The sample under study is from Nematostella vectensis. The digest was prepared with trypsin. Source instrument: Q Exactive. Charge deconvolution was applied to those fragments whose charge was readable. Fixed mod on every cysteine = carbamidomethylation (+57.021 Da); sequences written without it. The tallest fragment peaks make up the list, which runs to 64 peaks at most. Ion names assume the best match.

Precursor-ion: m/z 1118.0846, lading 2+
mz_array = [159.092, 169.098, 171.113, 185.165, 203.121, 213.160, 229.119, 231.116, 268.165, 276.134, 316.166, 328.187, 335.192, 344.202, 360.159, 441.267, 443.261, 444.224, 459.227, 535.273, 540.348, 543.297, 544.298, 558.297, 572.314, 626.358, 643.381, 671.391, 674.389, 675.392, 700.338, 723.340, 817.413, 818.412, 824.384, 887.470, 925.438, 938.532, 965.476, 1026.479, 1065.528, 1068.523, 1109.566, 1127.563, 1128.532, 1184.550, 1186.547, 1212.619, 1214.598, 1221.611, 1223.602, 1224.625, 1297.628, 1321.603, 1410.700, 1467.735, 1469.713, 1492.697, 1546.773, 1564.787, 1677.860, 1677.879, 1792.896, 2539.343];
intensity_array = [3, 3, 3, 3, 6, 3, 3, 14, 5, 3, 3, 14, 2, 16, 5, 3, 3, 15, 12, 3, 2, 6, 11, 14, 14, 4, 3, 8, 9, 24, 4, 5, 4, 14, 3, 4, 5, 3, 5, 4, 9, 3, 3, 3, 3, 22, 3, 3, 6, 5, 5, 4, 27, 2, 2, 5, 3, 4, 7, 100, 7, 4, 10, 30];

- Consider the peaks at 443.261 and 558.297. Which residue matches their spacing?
  The peaks are 115.036 apart, matching aspartate (D) with residue mass 115.027.

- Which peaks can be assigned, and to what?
    335.192 y3 +STK
  535.273 y5 +AE
  723.340 y7 +GM
  824.384 y8 +T
  925.438 y9 +T
  1026.479 y10 +T
  1184.550 y12 +GT
  1297.628 y13 +I
  1410.700 y14 +I
  1467.735 y15 +G
  1564.787 y16 +P
  1677.879 y17 +L
  1792.896 y18 +D
  231.116 b2 +MV
  344.202 b3 +L
  443.261 b4 +V
  558.297 b5 +D
  671.391 b6 +L
  938.532 b9 +PGI
  1546.773 y16-H2O
  203.121 a2
  1109.566 precursor-NH3++
  171.113 internal-GI
  185.165 internal-VL-CO
  213.160 internal-VL
  229.119 internal-DL
  268.165 internal-LPG
  328.187 internal-LVD

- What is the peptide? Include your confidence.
    MVLVDLPGIIGTTTTGMAESTK	high